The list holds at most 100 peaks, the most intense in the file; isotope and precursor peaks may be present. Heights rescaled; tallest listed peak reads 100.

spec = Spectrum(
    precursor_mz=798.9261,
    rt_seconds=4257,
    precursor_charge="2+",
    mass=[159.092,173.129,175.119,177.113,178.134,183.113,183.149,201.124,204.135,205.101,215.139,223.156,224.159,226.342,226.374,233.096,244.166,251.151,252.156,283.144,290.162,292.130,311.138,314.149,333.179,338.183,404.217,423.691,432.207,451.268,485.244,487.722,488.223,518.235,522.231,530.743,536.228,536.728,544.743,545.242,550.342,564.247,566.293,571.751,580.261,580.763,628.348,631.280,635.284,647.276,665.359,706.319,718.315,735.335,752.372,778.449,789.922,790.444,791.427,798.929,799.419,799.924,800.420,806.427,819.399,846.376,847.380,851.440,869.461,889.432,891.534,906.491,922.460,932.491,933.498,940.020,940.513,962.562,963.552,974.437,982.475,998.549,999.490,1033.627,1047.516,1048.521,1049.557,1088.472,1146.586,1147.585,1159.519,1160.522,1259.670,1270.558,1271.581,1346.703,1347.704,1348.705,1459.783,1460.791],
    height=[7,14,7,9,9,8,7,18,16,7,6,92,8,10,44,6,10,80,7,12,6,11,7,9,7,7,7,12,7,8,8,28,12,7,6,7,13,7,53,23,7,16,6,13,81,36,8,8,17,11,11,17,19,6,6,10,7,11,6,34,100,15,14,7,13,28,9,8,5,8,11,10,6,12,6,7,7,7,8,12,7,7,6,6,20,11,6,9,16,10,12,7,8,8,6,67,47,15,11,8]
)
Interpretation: HISLVDLLAAC[+57.0215]AEGK (confident, 99%)
Modifications: carbamidomethylation on C11 | Theoretical neutral mass: 1595.8341 Da | Error: +2.2 ppm | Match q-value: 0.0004 | Species: Homo sapiens | Specificity: one end was not made by the enzyme
Identified fragments: y2 204.135, a2 223.156, a2 iso1 224.159, b2 251.151, b2 iso1 252.156, y3 333.179, b3 338.183, y4 404.217, b4 451.268, b5 550.342, y5 564.247, y6 635.284, b6 665.359, y7 706.319, b7 778.449, precursor-H2O(2+) 789.922, precursor(2+) 798.929, y8 819.399, b8 891.534, y9 932.491, y9 iso1 933.498, b9 962.562, y10 1047.516, y10 iso1 1048.521, y11 1146.586, y11 iso1 1147.585, y12 1259.670, y13 1346.703, y13 iso1 1347.704, y13 iso2 1348.705, y14 1459.783, y14 iso1 1460.791

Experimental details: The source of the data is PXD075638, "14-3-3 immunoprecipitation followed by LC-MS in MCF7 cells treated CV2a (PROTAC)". The sample was taken from Homo sapiens. Proteins were subjected to digestion with trypsin. The spectra come from Orbitrap Exploris 480, and fragmentation was by HCD.